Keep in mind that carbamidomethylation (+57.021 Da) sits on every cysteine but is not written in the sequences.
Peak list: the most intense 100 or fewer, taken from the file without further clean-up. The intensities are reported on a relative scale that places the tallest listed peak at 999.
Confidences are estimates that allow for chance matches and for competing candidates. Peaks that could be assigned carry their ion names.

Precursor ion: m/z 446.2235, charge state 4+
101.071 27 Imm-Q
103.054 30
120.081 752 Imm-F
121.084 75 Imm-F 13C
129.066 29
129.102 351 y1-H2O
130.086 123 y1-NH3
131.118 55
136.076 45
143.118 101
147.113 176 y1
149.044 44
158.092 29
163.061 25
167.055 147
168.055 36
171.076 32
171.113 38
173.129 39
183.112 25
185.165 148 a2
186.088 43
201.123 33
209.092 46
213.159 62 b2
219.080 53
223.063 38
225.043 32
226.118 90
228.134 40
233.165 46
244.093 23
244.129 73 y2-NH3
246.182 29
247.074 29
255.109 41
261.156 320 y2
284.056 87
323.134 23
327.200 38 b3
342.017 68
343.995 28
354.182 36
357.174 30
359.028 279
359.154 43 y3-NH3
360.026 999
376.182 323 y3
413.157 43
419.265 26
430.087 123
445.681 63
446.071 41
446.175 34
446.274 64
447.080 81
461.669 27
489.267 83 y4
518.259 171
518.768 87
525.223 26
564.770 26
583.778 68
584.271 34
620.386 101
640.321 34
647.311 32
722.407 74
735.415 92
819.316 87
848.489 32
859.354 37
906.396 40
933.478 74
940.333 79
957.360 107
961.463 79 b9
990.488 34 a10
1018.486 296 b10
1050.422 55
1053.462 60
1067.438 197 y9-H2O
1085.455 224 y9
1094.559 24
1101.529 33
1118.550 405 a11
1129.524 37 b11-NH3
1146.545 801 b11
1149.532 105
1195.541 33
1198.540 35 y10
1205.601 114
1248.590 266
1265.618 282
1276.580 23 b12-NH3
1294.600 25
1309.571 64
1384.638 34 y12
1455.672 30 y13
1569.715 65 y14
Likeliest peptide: VLNASVIPEGQFIDNK plus a calcium ion in place of two protons (+37.947 Da), site not determined
Assignment confidence: 90%

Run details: In terms of species, the sample is from Danio rerio. Experimental condition: material: larval heads. Proteolysis was carried out with trypsin. Acquired on Q Exactive. These are deconvoluted peaks, so an ion of higher charge, the precursor included, can appear at its 1+ m/z.